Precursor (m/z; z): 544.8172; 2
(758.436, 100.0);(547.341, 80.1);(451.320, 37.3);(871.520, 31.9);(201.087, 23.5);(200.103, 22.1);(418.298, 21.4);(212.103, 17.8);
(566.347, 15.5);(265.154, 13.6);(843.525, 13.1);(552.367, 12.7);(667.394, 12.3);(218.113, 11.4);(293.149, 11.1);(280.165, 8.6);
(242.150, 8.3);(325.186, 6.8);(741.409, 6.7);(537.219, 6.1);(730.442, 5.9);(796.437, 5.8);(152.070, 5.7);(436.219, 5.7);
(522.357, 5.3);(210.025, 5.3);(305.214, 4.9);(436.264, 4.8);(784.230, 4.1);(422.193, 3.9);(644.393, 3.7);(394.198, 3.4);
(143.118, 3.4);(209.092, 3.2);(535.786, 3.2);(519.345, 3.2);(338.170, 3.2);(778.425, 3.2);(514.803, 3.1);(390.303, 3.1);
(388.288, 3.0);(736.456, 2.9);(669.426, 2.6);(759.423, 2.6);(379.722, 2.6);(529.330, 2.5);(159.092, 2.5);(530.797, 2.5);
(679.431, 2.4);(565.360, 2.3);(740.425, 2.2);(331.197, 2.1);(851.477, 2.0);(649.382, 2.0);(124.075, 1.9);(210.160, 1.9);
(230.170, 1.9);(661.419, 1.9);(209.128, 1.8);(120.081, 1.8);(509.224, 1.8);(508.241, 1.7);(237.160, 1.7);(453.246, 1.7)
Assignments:
200.103,y2-H2O
201.087,y2-NH3
212.103,internal PN
218.113,y2
242.150,internal LQ
305.214,whole tag
325.186,internal PNL
331.197,y3
390.303,a1
418.298,b1
453.246,internal PNLQ
519.345,a2
529.330,b2-H2O
547.341,b2
644.393,b3
730.442,a4
740.425,b4-H2O
741.409,b4-NH3
758.436,b4
843.525,a5
871.520,b5
Candidate sequences:
  (tmtpro)-LEPNLQA (probable)
Mods: a TMTpro tag on the N-terminus
Chemical formula: C42[13C]7H82N10[15N]2O15
Calculated monoisotopic mass: 1087.6198 Da
Precursor mass error: +0.0 ppm
Share of listed intensity explained: 62%
Bond coverage: 5 of 6
Source protein: AP-2 complex subunit alpha-2 (Ap2a2, P17427)
Location: 906-912
Order not shown by the fragments: Q6-A7

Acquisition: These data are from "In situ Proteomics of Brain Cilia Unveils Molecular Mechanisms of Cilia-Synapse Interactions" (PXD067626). Sample origin: Mus musculus. The sample: extract: streptavidin-enriched biotinylated proteins; fraction: fraction 2. Peptides were generated by digestion with trypsin. The spectra were recorded with HCD fragmentation.